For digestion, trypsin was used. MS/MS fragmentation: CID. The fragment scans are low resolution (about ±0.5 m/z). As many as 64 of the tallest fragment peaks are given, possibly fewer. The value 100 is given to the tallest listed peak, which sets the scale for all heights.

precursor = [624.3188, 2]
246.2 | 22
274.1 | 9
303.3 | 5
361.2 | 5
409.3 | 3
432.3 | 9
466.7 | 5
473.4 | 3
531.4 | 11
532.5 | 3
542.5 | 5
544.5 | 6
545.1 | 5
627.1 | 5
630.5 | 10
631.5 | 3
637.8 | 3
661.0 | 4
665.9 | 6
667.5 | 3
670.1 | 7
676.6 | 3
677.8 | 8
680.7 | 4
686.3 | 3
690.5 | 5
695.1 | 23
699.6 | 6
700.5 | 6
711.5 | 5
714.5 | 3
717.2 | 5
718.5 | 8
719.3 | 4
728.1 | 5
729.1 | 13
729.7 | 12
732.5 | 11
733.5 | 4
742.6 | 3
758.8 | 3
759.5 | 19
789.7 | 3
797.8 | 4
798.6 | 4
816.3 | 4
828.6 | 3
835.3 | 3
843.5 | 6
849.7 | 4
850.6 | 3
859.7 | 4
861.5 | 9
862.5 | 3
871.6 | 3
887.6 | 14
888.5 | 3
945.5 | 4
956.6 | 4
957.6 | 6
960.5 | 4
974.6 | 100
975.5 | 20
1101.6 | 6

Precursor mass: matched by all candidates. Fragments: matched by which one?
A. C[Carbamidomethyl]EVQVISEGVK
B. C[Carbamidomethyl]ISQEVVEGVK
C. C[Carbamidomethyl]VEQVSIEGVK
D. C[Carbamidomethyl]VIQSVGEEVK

B; C[Carbamidomethyl]ISQEVVEGVK. Matching b and y ions: 9 for A, 15 for B, 9 for C and 3 for D.

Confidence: confident, 99%
Assigned peaks:
y2 or a2: 246.2
b2: 274.1
y3: 303.3
b3: 361.2
y4: 432.3
y5: 531.4
y5 isotope: 532.5
y6: 630.5
y6 isotope: 631.5
y7: 759.5
y8: 887.6
y8 isotope: 888.5
b8: 945.5
y9-H2O: 956.6
y9-NH3: 957.6
y9: 974.6
y9 isotope: 975.5
b10: 1101.6